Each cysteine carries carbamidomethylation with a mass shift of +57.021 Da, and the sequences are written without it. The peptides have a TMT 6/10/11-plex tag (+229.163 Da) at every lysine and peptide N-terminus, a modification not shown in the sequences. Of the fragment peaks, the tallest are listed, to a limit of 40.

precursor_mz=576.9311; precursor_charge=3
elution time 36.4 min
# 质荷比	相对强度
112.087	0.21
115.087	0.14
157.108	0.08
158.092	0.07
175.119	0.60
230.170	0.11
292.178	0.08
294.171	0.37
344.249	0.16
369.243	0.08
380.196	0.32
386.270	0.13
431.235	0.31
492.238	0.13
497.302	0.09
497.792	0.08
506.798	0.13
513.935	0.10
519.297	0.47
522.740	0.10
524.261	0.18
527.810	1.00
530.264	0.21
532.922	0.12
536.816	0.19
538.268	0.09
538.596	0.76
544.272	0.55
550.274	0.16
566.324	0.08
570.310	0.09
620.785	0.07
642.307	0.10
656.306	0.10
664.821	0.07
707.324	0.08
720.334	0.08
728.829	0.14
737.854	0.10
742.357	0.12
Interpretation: RQS(ph)CEGDRGAQR, 0.99
PTMs: phosphorylation on S3 | Theoretical neutral mass: 1727.7726 Da | Mass error: -0.6 ppm | Bond coverage: 5 of 11 | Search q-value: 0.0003
Marked peaks: 112.087 -> imm R-NH3 | 157.108 -> y1-H2O | 158.092 -> y1-NH3 | 175.119 -> y1 | 230.170 -> intact tag | 292.178 -> b3-H3PO4++ | 294.171 -> y5++ | 380.196 -> y7++ | 386.270 -> b1 | 431.235 -> y4 | 497.302 -> b2-NH3 | 522.740 -> b7-H3PO4++ | 544.272 -> prec-H3PO4+++ | 570.310 -> y5-NH3 | 664.821 -> b10-H3PO4++ | 742.357 -> y7-NH3

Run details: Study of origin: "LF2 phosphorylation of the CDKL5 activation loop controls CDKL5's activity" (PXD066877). Sample organism: Chlamydomonas reinhardtii. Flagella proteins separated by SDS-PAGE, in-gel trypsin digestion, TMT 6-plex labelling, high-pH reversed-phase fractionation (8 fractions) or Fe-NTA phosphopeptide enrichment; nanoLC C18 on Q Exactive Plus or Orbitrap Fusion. Sample details: method: TMT 6-plex, Q Exactive Plus. The proteins were cleaved with trypsin. Frag. method: HCD.